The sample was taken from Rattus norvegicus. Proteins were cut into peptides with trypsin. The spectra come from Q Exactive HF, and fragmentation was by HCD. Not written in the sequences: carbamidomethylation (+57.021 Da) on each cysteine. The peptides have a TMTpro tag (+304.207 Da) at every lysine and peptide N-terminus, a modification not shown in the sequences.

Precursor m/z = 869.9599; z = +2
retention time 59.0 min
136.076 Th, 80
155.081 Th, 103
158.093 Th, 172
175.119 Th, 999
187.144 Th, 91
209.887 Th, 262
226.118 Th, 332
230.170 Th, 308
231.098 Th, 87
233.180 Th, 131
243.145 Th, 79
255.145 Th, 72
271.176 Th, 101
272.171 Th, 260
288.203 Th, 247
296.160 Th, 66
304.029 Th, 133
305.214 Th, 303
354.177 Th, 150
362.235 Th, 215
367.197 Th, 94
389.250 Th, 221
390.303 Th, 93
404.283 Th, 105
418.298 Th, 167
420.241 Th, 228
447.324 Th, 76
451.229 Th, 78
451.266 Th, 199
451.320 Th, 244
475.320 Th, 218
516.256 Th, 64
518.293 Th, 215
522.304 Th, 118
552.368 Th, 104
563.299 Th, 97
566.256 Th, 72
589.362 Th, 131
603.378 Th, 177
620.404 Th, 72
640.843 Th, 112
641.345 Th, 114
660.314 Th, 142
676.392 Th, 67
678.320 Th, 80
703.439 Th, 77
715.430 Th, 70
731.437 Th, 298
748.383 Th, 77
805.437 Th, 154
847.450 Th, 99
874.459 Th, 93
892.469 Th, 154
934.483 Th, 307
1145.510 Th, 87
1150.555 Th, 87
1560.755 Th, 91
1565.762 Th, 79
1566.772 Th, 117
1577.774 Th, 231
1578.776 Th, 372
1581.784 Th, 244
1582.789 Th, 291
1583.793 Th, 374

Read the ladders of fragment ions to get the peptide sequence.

Precursor neutral mass is 1737.905 Da (m/z 869.9599, charge state 2+).

We read the y series from the C-terminus, starting from water plus a proton (19.018):
y1 175.119: +156.101 = R
y2 288.203: +113.084 = L/I
y3 389.250: +101.047 = T
y4 518.293: +129.043 = E
y6 748.383: +230.090 = possibly E + T, or M + V
y7 847.450: +99.067 = V
y8 934.483: +87.033 = S
y10 1150.555: +216.072 = possibly D + T, or E + S
Last y ion to MH+: 588.36 = possibly Q + R, after taking off the terminal +304.21

b ladder as read from the N-terminus, with a proton (1.007) as the base:
b1 362.235: +361.228 = G with the terminal +304.21
b2 475.320: +113.085 = L/I
b3 589.362: +114.042 = N
b4 676.392: +87.030 = S
b5 805.437: +129.045 = E
b6 892.469: +87.032 = S

Partial sequence: GLNSESV(230.090 Da)ETLR. Each L may be isoleucine.

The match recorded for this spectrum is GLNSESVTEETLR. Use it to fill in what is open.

230.090 Da is TE, whose residues add up to 230.090.
The whole peptide comes to 1737.907 Da, against 1737.905 measured.

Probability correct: 99%
Fragment matches: 158.093 is y1-NH3; 175.119 is y1; 271.176 is y2-NH3; 288.203 is y2; 305.214 is whole tag; 362.235 is b1; 389.250 is y3; 447.324 is a2; 475.320 is b2; 518.293 is y4; 589.362 is b3; 676.392 is b4; 748.383 is y6; 805.437 is b5; 847.450 is y7; 874.459 is b6-H2O; 892.469 is b6; 934.483 is y8; 1150.555 is y10